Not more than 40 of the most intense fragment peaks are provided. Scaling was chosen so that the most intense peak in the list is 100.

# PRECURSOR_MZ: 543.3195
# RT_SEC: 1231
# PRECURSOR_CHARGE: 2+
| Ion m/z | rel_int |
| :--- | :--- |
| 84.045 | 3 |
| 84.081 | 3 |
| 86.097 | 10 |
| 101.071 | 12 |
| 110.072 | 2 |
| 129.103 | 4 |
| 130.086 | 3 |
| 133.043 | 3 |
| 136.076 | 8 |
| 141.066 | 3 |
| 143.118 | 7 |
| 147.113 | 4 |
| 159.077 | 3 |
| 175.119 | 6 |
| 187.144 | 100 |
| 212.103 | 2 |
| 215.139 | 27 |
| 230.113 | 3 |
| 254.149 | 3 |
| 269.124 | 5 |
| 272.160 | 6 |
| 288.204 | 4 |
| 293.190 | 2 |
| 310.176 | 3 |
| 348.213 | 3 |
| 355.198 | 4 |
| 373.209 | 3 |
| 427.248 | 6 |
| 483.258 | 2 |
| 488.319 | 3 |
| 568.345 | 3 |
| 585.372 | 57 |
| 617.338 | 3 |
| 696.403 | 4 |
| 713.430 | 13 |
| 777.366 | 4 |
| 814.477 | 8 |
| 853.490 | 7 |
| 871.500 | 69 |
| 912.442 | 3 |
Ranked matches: {"TLGTQPTVLR": "99%"}
Modifications: none | Precursor mass error: +0.4 ppm | Matched intensity: 88% | Cleavages seen: 7 of 9 | Species: Homo sapiens
Fragment ions: 175.119 (y1 +R); 288.204 (y2 +L); 488.319 (y4 +TV); 585.372 (y5 +P); 293.190 (y5 2+); 713.430 (y6 +Q); 814.477 (y7 +T); 871.500 (y8 +G); 215.139 (b2 +TL); 272.160 (b3 +G); 373.209 (b4 +T); 568.345 (y5-NH3); 696.403 (y6-NH3); 348.213 (y6-H2O 2+); 853.490 (y8-H2O); 427.248 (y8-H2O 2+); 254.149 (b3-H2O); 355.198 (b4-H2O); 483.258 (b5-H2O); 187.144 (a2); 141.066 (int. GT-H2O); 159.077 (int. GT); 212.103 (int. TQ-H2O); 230.113 (int. TQ); 84.045 (imm. Q-NH3); 86.097 (imm. L/I); 101.071 (imm. Q)

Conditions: Species: Homo sapiens. The sample: run type: fraction series; strain: Hep3B; material: cells; health: hepatocellular carcinoma; method: Q Exactive, data-dependent LC-MS/MS; fraction: fraction 5. Fragmentation: HCD.